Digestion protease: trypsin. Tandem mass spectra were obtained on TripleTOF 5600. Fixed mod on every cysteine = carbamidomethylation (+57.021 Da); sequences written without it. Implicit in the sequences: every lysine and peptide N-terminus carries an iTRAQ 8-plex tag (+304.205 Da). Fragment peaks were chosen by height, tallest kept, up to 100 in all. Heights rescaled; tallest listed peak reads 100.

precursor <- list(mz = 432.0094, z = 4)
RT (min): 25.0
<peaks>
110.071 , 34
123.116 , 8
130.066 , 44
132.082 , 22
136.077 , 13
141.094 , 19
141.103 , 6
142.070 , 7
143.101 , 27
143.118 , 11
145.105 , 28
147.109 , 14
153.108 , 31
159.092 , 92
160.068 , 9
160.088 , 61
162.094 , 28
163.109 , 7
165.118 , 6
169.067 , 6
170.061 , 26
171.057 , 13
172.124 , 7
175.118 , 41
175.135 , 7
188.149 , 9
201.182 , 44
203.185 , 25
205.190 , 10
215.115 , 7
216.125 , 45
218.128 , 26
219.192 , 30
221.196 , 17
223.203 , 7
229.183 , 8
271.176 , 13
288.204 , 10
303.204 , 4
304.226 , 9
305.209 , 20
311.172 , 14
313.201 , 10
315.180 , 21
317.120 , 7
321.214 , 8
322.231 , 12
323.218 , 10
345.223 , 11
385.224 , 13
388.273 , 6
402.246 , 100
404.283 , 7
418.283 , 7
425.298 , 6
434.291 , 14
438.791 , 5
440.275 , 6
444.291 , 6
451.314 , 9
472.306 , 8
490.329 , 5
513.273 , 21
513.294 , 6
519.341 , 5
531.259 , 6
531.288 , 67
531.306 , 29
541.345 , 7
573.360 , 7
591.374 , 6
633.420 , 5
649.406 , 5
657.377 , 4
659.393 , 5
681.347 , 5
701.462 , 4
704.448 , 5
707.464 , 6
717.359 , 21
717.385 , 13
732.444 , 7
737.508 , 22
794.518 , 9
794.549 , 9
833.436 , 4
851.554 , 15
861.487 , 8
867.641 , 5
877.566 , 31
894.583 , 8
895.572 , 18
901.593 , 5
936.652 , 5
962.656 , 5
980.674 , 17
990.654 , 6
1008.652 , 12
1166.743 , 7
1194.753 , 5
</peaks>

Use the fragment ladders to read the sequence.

The precursor appears at m/z 432.0094 with charge 4+; its neutral mass is 1724.008 Da.

Starting from water plus a proton (19.018), the y series reads from the C-terminus:
y1 175.118: +156.100 = R
y2 288.204: +113.086 = L/I
y3 345.223: +57.019 = G
y4 402.246: +57.023 = G
y5 531.288: +129.042 = E
y6 717.359: +186.071 = W
Delta mass, final y ion to intact peptide (MH+): 1007.66 = an open gap

b series (read from the N-terminus; start 1.007, a proton):
b1 737.508: +736.501 = K(+304.21) with the terminal +304.21
b2 794.549: +57.041 = G
b? 1194.753: +400.204 = an open gap

b 794.549 plus y 717.359 differs from the neutral mass plus two protons by 214.12 = perhaps D + V, or L/I + T (order unknown)

So far the sequence reads KG<gap 214.12>WEGGLR, with masses in place of the unread parts. Read L as L or I.

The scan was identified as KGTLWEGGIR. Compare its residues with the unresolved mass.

Gap 214.12 -> TL (214.132)
Peptide mass: 1724.019 Da (calculated).

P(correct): 99%
Labelled peaks: imm. W (159.092), y1 (175.118), y2-NH3 (271.176), y2 (288.204), y3 (345.223), y4-NH3 (385.224), y4 (402.246), y5-H2O (513.273), y5 (531.288), y6 (717.359), b1 (737.508), b2 (794.549), b3-H2O (877.566), b3 (895.572), b4-H2O (990.654), b4 (1008.652), a5 (1166.743), b5 (1194.753)